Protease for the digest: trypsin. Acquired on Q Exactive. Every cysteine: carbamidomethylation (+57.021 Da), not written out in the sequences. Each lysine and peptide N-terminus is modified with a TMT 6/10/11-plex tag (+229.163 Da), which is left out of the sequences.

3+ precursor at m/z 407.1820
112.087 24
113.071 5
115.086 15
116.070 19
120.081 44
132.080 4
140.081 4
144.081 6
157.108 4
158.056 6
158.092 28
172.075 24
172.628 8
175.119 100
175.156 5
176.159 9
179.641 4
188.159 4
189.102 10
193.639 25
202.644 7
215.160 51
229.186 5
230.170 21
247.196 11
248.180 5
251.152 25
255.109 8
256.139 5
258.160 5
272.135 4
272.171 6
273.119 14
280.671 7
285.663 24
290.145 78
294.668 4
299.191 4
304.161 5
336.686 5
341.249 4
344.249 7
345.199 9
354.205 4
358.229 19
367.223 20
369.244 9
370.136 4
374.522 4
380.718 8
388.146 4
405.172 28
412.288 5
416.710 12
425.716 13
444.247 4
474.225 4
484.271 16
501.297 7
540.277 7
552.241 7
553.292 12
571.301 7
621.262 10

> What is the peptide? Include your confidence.
RDS(ph)FDDR
Estimated confidence: 0.99

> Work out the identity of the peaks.
y1 175.12, y2 290.15, y3 405.17, y4 552.24, b1++ 193.64, b2 501.30, b2++ 251.15, y1-H2O 157.11, y1-NH3 158.09, y2-H2O 272.14, y2-NH3 273.12, y3-NH3 388.15, y5-H3PO4 621.26, b2-NH3 484.27, b3-H3PO4++ 285.66, b5-H3PO4++ 416.71, b6-H3PO4++ 474.23, parent-H3PO4+++ 374.52, imm R-NH3 112.09, imm F 120.08, tag ion 230.17

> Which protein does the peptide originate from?
Matrin-3 (MATR3, P43243), residues 186 to 192.

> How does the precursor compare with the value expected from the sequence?
Against the calculated m/z of 407.1817, the error is +0.7 ppm.